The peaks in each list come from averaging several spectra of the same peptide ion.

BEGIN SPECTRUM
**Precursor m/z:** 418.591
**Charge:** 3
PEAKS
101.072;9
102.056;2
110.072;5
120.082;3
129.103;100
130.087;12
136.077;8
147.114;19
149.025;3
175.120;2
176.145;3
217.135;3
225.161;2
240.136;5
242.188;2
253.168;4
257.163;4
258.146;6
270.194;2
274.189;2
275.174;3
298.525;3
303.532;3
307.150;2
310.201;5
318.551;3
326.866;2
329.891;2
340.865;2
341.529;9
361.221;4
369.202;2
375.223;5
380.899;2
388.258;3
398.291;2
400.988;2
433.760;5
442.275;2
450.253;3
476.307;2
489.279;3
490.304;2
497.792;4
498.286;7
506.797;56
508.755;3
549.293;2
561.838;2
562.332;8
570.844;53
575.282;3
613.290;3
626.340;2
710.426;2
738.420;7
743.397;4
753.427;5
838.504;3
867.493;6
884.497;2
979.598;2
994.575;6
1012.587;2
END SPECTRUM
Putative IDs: {"IKLRPEELQK": "almost certain"}
Modified residues: none
Calculated monoisotopic mass: 1252.7503 Da
Intensity explained: 72%
From protein: DNA topoisomerase 4 subunit A (parC, P0AFI2)
Species: Escherichia coli
Stretches of unproven order: P5-E7
Matched peaks:
101.072	immonium Q
102.056	immonium E
129.103	y1-H2O
130.087	y1-NH3
147.114	y1
225.161	b2-NH3
242.188	b2
257.163	y2-H2O
258.146	y2-NH3
270.194	LR internal
275.174	y2
380.899	y9(3+)
388.258	y3
398.291	KLR internal
433.760	b7(2+)
450.253	y7(2+)
490.304	b8(2+)
497.792	y8-H2O(2+)
498.286	y8-NH3(2+)
506.797	y8(2+)
561.838	y9-H2O(2+)
562.332	y9-NH3(2+)
570.844	y9(2+)
743.397	y6
979.598	b8
994.575	y8-H2O
1012.587	y8

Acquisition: Organism(s): Escherichia coli. The fragments were produced by HCD.